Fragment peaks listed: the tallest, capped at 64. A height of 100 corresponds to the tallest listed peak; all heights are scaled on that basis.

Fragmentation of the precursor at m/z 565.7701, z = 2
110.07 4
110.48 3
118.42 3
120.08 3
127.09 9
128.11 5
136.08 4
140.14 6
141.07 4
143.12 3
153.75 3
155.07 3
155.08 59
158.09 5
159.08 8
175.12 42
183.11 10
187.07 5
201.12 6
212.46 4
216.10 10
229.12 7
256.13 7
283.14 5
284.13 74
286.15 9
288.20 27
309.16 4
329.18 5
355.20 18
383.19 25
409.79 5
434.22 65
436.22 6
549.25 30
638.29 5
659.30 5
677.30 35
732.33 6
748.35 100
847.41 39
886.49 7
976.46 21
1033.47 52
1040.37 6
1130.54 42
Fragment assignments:
* 175.12 = y1
* 434.22 = y3
* 549.25 = y4
* 677.30 = y5
* 748.35 = y6
* 847.41 = y7
* 976.46 = y8
* 1033.47 = y9
* 155.08 = b2
* 284.13 = b3
* 383.19 = b4
* 158.09 = y1-NH3
* 659.30 = y5-H2O
* 436.22 = b5-H2O
* 127.09 = a2
* 256.13 = a3
* 355.20 = a4
* 1130.54 = prec
* 159.08 = internal-GE-CO
* 187.07 = internal-GE
* 201.12 = internal-EV-CO
* 229.12 = internal-EV
Sequence: PGEVAQDMQR [99%]
Molecular formula: C45H75N15O17S
Precursor mass error: +6.2 ppm
Intensity explained: 82%
Bond coverage: 8 of 9
Measured neutral mass: 1129.526 Da
Order not shown by the fragments: M8-Q9

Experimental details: The specimen is from Homo sapiens. The fragments were produced by HCD.